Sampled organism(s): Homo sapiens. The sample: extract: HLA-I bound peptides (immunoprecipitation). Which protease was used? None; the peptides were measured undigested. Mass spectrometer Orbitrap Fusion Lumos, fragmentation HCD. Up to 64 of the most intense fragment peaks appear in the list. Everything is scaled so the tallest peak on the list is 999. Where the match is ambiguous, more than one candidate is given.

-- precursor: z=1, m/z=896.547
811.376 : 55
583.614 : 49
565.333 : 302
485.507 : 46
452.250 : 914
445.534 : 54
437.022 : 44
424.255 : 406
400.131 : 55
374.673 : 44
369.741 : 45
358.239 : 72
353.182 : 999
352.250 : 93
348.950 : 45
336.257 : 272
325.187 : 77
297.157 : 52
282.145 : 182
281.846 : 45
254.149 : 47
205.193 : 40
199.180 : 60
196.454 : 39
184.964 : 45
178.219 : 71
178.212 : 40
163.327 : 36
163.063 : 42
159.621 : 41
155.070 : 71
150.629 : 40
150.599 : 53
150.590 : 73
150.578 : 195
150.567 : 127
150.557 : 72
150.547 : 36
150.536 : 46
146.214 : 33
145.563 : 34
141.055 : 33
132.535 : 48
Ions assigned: 254.149 a3; 282.145 b3; 325.187 a4; 353.182 b4; 424.255 a5; 452.250 b5; 565.333 b6
Peptide call: [-17.0265]-QAVAVILSL (fairly high, 95%)
Modifications: cyclisation to pyroglutamate on the N-terminus; Explained intensity: 57%; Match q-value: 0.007; Observed mass: 895.540 Da